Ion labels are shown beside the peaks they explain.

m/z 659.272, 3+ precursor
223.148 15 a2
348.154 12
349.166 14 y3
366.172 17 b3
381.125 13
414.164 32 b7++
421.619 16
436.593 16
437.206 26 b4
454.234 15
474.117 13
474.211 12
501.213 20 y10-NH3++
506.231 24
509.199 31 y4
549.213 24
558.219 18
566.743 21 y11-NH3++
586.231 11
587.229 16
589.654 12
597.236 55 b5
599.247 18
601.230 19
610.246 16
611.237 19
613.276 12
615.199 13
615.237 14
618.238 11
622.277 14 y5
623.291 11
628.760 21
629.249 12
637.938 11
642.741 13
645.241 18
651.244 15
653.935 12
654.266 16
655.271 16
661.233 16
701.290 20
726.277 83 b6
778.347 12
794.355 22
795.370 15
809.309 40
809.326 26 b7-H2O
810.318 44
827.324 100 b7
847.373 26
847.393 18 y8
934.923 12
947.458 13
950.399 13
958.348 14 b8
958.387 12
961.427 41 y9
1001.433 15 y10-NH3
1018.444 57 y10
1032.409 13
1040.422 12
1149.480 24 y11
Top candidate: HLDAC[Carbamidomethyl]ETMGNAT[Dehydrated]AIC[Carbamidomethyl]SDK, 0.60

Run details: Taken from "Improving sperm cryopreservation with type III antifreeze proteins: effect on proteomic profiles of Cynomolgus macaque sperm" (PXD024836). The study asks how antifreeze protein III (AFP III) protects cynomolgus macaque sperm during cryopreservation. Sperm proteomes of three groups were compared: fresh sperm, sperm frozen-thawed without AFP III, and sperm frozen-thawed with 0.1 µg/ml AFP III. Experimental condition: organism: Macaca fascicularis; material: sperm. Cleavage enzyme: trypsin. Which instrument? timsTOF Pro.